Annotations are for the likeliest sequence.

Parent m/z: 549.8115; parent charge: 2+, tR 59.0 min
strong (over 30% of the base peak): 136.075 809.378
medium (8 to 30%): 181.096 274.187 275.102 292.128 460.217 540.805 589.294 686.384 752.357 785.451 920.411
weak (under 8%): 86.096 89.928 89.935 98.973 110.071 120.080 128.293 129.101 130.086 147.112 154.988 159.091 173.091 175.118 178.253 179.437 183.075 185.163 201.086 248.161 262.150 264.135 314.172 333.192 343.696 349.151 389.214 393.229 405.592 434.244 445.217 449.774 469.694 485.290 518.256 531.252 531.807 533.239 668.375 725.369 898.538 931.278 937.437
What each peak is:
y1 +K	147.112
y2 +T	248.161
y6	686.384
y6++	343.696
y7 +V	785.451
y7++	393.229
y8 +I	898.538
y8++	449.774
y9++ +A	485.290
b2 +EA	201.086
b3 +I	314.172
y1-H2O	129.101
y1-NH3	130.086
y6-H2O	668.375
b2-H2O	183.075
a2	173.091
prec-H2O++	540.805
Imm-L/I	86.096
Imm-H	110.071
Shortlist:
#1 EAIVHSLTTK: confident
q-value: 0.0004; Neutral mass: 1097.608 Da; Order not fixed by the main ion series: H5-T8

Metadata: Recorded for this sample: organism: Saccharomyces cerevisiae. Enzyme used for proteolysis: trypsin. The spectra were recorded with HCD fragmentation.